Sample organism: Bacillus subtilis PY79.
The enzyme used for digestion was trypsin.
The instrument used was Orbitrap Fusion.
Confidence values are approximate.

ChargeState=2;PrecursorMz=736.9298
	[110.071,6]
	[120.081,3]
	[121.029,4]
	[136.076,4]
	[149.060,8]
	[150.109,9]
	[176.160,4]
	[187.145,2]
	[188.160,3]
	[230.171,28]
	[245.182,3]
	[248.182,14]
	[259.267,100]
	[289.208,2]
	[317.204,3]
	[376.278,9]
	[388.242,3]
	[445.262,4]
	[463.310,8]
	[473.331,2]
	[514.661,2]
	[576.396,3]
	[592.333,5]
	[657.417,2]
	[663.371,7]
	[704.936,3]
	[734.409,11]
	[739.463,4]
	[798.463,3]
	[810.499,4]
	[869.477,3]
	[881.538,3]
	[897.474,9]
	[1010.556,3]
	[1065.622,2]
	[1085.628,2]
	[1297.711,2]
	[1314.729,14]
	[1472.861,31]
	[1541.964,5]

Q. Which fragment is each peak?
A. 376.28 -> y1, 463.31 -> y2, 576.40 -> y3, 739.46 -> y4, 810.50 -> y5, 881.54 -> y6, 1085.63 -> y8, 317.20 -> b1, 388.24 -> b2, 445.26 -> b3, 592.33 -> b4, 663.37 -> b5, 734.41 -> b6, 897.47 -> b7, 1010.56 -> b8, 289.21 -> a1, 869.48 -> a7, 1472.86 -> prec, 120.08 -> immonium F, 136.08 -> immonium Y, 230.17 -> cleaved tag

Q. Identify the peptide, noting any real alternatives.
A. [TMT6plex]-SAGFAAYISK[TMT6plex] (prob. 99%)

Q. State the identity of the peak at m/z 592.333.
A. The peak at m/z 592.333 is the ion b4, which here means the first 4 residues (SAGF), charge 1+.

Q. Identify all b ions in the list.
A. b1, b2, b3, b4, b5, b6, b7 and b8.

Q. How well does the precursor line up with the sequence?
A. That is an error of +0.7 ppm, since the calculated m/z is 736.9293.